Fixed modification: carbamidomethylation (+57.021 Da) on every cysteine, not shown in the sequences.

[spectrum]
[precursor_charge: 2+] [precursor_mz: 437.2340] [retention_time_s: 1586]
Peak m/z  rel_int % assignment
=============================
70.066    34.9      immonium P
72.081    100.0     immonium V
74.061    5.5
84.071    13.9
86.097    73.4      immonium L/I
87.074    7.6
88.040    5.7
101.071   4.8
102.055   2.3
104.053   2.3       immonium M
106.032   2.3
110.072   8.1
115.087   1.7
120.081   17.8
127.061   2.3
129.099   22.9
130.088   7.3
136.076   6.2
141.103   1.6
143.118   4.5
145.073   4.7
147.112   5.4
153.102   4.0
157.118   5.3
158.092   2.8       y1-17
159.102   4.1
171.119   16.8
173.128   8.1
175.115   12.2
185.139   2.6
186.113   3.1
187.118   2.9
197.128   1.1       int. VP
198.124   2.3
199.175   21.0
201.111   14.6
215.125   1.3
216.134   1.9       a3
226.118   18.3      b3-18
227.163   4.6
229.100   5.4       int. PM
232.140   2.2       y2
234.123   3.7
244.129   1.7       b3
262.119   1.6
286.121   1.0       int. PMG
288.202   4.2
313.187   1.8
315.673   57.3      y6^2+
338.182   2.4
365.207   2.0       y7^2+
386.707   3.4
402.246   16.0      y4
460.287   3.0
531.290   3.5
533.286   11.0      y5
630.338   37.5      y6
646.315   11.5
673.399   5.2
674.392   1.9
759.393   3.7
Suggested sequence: GSVPMGIGR
Assignment confidence: high
Modifications: none
Elemental formula: C36H64N12O11S
Monoisotopic mass: 872.4538 Da
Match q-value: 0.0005
Order not shown by the fragments: G1-S2, G6-I7, G8-R9

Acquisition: Sampled organism(s): Musa AAB Group. Conditions of this sample: material: fruit pulp; extract: phenol extraction, ammonium acetate precipitation, tryptic digest. Cleaved with trypsin. Measured on Q Exactive.